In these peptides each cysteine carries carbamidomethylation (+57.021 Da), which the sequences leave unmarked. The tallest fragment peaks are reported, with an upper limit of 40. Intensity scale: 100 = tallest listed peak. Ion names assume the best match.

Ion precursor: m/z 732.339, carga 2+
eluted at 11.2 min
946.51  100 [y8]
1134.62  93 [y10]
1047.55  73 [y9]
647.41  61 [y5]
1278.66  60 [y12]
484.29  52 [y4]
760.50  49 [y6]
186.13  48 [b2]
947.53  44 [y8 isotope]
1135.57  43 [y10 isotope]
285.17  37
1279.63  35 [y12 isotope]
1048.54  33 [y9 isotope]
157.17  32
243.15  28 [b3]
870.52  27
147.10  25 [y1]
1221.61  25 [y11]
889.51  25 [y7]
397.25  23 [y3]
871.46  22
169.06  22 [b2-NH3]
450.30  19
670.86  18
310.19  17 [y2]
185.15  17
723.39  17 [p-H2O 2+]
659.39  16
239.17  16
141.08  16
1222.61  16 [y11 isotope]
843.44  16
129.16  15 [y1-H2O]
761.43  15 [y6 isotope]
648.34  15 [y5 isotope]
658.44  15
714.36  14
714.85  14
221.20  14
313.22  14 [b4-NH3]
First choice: ANGSSTGEIYSSYK (almost certain)
Chemical formula: C62H94N16O25; Calculated mass: 1462.6576 Da; Explained intensity: 76%; Protein: ORC1-type DNA replication protein (Nmar_0001, A9A4Z2); Measured neutral mass: 1462.663 Da; Order taken from the database: A1-N2

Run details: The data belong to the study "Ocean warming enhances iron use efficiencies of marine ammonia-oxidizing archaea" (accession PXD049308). Biological source: Nitrosopumilus maritimus SCM1. Conditions of this sample: strain: SCM1; material: whole cells; medium: trace metal clean medium with 1 mM ammonia. Digestion of the proteins employed trypsin. Measurements were performed with Orbitrap Fusion as the instrument. MS2 resolution: low (0.5 m/z tolerance).